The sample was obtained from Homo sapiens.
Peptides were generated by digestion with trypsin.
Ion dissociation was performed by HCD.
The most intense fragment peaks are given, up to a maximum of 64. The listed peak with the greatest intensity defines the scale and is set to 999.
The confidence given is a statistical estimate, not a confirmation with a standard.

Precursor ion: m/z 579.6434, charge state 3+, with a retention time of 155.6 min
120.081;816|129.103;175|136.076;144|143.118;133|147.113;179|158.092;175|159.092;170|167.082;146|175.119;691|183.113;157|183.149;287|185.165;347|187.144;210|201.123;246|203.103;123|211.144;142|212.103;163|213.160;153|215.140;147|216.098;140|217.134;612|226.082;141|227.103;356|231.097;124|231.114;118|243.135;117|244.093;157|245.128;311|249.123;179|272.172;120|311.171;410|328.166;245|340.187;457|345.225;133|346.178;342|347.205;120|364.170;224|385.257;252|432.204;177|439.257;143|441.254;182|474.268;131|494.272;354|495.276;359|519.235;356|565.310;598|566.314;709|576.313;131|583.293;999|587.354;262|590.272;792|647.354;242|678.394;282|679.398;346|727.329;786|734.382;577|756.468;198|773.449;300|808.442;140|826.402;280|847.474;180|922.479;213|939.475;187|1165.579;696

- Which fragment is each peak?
  imm(F) at 120.081, y1-NH3 at 158.092, y1 at 175.119, a2 at 183.149, b2 at 211.144, internal-PFT-H2O at 328.166, internal-IPE at 340.187, internal-PFT at 346.178, y6++ at 364.170, y3 at 432.204, internal-PELV at 439.257, b4-H2O at 441.254, y4 at 519.235, internal-PELVH at 576.313, y10++ at 583.293, y5 at 590.272, internal-PELVHA at 647.354, y6 at 727.329, y7 at 826.402, y8 at 939.475, y10 at 1165.579

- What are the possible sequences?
  LPFTIPELVHASPC(+57.02)R
Estimated confidence: very strong